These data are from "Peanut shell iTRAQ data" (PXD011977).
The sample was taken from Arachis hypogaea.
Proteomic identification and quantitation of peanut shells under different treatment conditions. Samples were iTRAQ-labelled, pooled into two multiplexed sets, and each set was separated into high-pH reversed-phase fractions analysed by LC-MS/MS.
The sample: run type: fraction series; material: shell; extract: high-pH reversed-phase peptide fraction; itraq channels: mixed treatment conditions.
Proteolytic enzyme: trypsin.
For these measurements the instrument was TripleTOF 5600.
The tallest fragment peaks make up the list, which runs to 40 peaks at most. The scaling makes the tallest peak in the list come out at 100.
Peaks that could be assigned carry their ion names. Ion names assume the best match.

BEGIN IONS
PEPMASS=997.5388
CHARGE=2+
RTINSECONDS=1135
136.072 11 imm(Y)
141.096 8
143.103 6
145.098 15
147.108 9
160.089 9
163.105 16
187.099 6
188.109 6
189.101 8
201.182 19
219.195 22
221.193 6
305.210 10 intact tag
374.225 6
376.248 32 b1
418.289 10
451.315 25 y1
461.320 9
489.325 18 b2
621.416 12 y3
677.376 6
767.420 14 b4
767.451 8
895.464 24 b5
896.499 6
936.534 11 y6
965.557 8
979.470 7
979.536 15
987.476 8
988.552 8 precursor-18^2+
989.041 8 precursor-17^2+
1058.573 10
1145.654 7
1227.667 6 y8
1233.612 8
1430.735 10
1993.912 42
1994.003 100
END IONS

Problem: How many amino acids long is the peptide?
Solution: It contains 12 residues.

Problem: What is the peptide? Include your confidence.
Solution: [iTRAQ8plex]-AIYDQYGEEGLK[iTRAQ8plex] (confident)

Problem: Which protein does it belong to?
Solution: J domain-containing protein (Ahy_A08g039856, A0A445BXJ2), residues 194 to 205 (shared; other genes: 5).